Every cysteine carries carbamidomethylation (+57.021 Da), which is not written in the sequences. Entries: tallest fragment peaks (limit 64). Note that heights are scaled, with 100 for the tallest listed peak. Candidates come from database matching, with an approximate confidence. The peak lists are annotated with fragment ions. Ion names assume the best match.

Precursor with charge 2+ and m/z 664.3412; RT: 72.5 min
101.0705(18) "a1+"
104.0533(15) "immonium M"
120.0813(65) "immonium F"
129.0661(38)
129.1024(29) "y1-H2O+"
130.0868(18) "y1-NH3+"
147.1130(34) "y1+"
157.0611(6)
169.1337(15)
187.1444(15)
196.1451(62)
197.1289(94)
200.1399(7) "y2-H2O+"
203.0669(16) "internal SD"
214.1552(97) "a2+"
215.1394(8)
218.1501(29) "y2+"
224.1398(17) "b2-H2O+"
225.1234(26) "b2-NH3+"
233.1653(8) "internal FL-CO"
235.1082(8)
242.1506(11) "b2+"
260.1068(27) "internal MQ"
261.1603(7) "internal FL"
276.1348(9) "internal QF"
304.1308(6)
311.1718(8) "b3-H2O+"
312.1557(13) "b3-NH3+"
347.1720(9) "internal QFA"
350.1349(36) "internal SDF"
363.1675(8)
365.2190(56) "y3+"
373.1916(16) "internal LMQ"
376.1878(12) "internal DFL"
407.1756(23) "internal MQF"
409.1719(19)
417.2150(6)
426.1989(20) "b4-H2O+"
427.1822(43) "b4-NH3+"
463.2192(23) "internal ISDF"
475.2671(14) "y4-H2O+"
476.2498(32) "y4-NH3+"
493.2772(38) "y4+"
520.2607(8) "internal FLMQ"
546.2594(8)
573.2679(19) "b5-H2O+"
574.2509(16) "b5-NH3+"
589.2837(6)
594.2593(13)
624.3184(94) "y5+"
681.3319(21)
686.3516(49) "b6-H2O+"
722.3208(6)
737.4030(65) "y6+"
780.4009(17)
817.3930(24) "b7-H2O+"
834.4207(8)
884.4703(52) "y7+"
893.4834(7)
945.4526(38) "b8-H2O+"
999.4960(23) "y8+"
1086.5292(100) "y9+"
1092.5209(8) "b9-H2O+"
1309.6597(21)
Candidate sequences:
1. QISDFLMQFAK (0.99)
PTMs: none | Calculated mass: 1326.6642 Da | Mass error: +2.7 ppm | Intensity explained: 76% | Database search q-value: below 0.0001 | Order taken from the database: Q1-I2

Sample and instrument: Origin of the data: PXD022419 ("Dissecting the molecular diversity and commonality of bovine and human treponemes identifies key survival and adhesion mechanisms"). The sample: organism: Treponema phagedenis; material: cell pellet. Protease for the digest: trypsin. Data were collected on Q Exactive.